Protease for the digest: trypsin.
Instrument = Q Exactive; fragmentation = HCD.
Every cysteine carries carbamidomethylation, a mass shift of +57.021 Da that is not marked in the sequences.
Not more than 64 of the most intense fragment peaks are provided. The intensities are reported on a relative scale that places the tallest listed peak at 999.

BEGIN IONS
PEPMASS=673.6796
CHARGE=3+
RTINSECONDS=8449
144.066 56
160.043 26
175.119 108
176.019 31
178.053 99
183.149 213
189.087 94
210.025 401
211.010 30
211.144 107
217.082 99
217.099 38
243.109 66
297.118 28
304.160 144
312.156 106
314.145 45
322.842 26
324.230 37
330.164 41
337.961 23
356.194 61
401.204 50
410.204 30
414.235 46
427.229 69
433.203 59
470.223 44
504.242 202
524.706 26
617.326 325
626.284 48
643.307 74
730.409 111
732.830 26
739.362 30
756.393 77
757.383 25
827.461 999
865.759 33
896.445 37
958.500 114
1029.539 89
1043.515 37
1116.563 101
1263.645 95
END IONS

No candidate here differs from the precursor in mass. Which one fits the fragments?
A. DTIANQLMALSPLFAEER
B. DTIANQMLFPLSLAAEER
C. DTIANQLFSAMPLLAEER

Option C: DTIANQLFSAMPLLAEER. Matches (b and y ions) = 10 for A, 8 for B and 17 for C.

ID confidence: 0.99
Fragment matches: y1+ +R (175.119), y2+ +E (304.160), y3+ +E (433.203), y4+ +A (504.242), y5+ +L (617.326), y6+ +L (730.409), y7+ +P (827.461), y7++ (414.235), y8+ +M (958.500), y9+ +A (1029.539), y10+ +S (1116.563), y11+ +F (1263.645), b2+ +DT (217.082), b3+ +I (330.164), b4+ +A (401.204), b6+ +NQ (643.307), b7+ +L (756.393), b3-H2O+ (312.156), b6-NH3+ (626.284), b7-NH3+ (739.362), b10-H2O+ (1043.515), a2+ (189.087), int PL-CO (183.149), int PL (211.144), int NQ (243.109), int ANQ (314.145), int PLL (324.230), int NQL (356.194), int IANQ (427.229)